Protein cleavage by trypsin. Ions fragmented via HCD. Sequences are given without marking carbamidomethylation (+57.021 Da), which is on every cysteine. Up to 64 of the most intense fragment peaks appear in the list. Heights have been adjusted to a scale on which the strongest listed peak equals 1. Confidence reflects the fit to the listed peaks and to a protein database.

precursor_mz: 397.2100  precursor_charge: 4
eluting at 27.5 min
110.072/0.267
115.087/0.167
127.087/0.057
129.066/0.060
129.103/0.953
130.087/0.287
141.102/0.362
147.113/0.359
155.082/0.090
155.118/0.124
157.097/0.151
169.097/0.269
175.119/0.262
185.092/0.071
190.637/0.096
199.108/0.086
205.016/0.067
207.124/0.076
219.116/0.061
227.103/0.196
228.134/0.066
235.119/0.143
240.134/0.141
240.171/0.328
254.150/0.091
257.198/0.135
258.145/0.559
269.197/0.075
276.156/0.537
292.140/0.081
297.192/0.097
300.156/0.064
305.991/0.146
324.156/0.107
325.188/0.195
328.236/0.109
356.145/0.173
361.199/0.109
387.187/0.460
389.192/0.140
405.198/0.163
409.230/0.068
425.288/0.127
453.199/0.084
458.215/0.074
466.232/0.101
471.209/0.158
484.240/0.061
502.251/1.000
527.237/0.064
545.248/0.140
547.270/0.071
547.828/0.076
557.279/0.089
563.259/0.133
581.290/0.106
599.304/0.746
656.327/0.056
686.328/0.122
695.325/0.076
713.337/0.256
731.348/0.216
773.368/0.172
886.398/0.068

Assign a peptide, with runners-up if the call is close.
KKPAPGPHSSPPEEK
Match confidence: 0.90

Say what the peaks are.
* 110.072 = immonium H
* 127.087 = PG-CO internal
* 129.103 = b2++
* 130.087 = y1-NH3
* 141.102 = PA-CO internal
* 147.113 = y1
* 155.082 = PG internal
* 157.097 = SP-CO internal
* 169.097 = PA internal
* 185.092 = SP internal
* 199.108 = PE-CO internal
* 207.124 = PH-CO internal
* 227.103 = PE internal
* 235.119 = PH internal
* 240.171 = b2-NH3
* 257.198 = b2
* 258.145 = y2-H2O
* 276.156 = y2
* 292.140 = GPH internal
* 297.192 = KPA internal
* 300.156 = y5++
* 324.156 = PPE internal
* 356.145 = PEE internal
* 387.187 = y7++
* 389.192 = PGPH internal
* 405.198 = y3
* 425.288 = b4
* 453.199 = PPEE internal
* 484.240 = y4-H2O
* 502.251 = y4
* 563.259 = PGPHSS internal
* 599.304 = y5
* 656.327 = y13-H2O++
* 773.368 = y7